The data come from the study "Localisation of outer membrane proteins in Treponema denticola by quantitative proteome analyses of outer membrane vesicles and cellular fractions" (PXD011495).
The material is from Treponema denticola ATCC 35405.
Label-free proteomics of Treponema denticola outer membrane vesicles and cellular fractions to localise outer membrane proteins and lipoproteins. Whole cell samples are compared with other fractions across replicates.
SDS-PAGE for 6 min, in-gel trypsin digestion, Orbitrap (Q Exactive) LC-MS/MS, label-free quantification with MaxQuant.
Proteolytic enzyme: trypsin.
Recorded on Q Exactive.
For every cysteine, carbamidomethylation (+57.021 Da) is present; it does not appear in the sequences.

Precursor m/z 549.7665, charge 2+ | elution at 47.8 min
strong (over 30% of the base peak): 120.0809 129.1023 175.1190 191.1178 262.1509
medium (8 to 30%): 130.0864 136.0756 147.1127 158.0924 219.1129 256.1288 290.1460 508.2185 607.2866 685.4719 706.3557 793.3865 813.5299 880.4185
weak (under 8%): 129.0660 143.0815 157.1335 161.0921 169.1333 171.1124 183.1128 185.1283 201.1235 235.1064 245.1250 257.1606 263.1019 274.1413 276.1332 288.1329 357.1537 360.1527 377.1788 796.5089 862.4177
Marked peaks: immonium F at 120.0809, y1-NH3 at 158.0924, y1 at 175.1190, a2 at 191.1178, b2 at 219.1129, internal FS at 235.1064, y2-NH3 at 245.1250, internal SSV-H2O at 256.1288, y2 at 262.1509, internal SSV at 274.1413, b3-H2O at 288.1329, y3-NH3 at 360.1527, y3 at 377.1788, y4 at 508.2185, y5 at 607.2866, y6 at 706.3557, y7 at 793.3865, y8 at 880.4185
Assignment: AFSSVVMDSR - very high
Modified residues: none
Elemental formula: C46H75N13O16S
Monoisotopic mass: 1097.5175 Da
Matched intensity: 68%
Bond coverage: 8 of 9
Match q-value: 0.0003
Protein match: UDP-N-acetylmuramoyl-tripeptide--D-alanyl-D-alanine ligase (murF, Q73NF3)
Residues: 37-46
Measured neutral mass: 1097.518 Da